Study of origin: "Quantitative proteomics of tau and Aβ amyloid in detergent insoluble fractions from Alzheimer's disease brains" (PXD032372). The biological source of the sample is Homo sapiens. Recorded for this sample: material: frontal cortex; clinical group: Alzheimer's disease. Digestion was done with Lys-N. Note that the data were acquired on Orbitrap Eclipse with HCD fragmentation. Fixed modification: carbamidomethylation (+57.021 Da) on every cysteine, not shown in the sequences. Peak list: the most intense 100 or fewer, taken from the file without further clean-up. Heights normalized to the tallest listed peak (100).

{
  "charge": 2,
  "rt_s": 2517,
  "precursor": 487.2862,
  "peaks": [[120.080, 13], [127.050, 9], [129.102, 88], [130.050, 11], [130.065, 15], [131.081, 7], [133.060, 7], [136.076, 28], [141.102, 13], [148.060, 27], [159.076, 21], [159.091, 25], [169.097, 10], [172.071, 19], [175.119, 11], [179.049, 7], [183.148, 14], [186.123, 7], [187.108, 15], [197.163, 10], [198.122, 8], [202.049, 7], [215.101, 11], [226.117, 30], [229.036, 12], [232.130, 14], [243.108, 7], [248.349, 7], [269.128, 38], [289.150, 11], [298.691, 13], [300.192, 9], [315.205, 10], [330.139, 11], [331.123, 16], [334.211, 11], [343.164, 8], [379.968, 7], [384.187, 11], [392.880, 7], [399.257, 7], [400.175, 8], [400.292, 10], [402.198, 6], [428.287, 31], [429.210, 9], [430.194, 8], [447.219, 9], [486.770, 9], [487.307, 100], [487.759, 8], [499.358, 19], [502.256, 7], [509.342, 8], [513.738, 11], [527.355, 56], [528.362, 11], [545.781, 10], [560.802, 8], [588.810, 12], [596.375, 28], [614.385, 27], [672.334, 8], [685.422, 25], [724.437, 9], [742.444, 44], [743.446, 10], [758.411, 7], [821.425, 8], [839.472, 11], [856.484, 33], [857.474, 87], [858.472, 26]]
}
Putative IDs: {"KSVLVSAGNV": 0.99}
PTMs: none | Formula: C42H76N12O14 | Calculated mass: 972.5604 Da | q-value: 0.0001 | Protein match: Cytoplasmic dynein 1 heavy chain 1 (DYNC1H1, Q14204) | Taxon: Homo sapiens | Measured neutral mass: 972.558 Da | Order taken from the database: K1-V3
Peak labels: 232.130 y2, 289.150 y3, 447.219 y5, 315.205 b3, 428.287 b4, 527.355 b5, 614.385 b6, 685.422 b7, 742.444 b8, 856.484 b9, 215.101 y2-NH3, 343.164 y4-NH3, 429.210 y5-H2O, 430.194 y5-NH3, 198.122 b2-H2O, 509.342 b5-H2O, 596.375 b6-H2O, 298.691 b6-H2O²⁺, 334.211 b7-H2O²⁺, 724.437 b8-H2O, 400.292 a4, 499.358 a5, 243.108 int AGN, 300.192 int SVL, 330.139 int SAGN, 399.257 int SVLV, 528.362 b5 iso1, 743.446 b8 iso1